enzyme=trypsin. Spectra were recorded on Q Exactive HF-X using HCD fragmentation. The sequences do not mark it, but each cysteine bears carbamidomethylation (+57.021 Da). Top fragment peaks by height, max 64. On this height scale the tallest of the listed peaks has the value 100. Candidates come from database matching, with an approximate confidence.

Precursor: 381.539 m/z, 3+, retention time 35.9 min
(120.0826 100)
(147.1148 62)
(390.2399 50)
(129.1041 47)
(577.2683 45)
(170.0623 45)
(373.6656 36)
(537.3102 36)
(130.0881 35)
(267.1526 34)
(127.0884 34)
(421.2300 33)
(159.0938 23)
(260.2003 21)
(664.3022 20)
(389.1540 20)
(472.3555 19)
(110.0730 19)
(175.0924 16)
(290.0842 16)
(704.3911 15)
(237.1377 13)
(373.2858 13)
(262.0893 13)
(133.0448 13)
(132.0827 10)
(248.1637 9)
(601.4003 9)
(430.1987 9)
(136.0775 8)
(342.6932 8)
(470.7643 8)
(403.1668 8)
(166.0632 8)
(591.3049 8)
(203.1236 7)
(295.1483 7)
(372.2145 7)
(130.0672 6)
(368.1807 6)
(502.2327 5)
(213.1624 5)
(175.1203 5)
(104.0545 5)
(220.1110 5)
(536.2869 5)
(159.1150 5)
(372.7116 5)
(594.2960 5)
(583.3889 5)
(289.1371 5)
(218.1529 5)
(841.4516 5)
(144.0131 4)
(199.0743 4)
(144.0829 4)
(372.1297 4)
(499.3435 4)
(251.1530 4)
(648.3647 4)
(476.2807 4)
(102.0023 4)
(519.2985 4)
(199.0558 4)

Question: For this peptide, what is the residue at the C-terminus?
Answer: Lysine, symbol K.

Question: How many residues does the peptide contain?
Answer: 10 residues in total.

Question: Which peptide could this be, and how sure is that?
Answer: AMVHIDEVTK
Probability: 0.99
Other candidates: none close

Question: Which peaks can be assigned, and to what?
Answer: 104.0545 [imm. M] | 110.0730 [imm. H] | 129.1041 [y1-18] | 130.0881 [y1-17] | 147.1148 [y1] | 175.0924 [a2] | 220.1110 [b4^2] | 248.1637 [y2] | 368.1807 [internal MVH] | 421.2300 [y7^2] | 470.7643 [y8^2] | 476.2807 [y4] | 536.2869 [y9^2] | 591.3049 [y5] | 704.3911 [y6] | 841.4516 [y7]

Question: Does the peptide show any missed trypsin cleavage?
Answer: Missed cleavages: none.

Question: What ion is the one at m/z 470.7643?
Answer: The signal at m/z 470.7643 corresponds to y8^2, namely the last 8 residues (VHIDEVTK), charge 2+.

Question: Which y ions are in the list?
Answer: y1, y2, y4, y5, y6, y7, y8 and y9.

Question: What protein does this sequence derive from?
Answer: RNA polymerase sigma factor SigA (rpoD, A0AAW9K4B5, Carnobacterium maltaromaticum), residues 27 to 36.